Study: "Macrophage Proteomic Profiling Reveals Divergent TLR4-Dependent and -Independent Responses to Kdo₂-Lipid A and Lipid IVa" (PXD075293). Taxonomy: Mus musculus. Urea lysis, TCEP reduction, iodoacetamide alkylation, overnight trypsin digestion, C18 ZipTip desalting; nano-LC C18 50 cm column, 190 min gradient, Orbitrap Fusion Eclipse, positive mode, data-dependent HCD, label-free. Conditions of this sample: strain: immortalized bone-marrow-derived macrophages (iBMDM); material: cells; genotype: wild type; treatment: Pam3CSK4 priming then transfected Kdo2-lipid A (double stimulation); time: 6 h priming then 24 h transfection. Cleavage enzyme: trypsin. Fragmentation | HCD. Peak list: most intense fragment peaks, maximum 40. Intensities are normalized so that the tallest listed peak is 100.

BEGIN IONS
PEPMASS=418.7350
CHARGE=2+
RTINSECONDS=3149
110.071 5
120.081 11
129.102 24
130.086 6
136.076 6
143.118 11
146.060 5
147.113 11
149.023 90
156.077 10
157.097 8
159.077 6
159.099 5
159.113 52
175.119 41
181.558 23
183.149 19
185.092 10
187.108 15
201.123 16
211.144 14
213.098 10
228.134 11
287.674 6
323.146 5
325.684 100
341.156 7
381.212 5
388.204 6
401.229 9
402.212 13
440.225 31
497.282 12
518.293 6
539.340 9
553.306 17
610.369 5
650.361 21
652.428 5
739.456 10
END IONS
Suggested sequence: SVPLVQGH
Posterior probability: 99%
Modifications: none; Formula: C37H61N11O11; Explained intensity: 40%; Bonds covered: 6 of 7; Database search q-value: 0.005; Species: Mus musculus
Fragment ions: y1 156.077 | y2 213.098 | y3 341.156 | y4 440.225 | y5 553.306 | y6 650.361 | y6 2+ 325.684 | b2 187.108 | y3-H2O 323.146 | a2 159.113 | imm H 110.071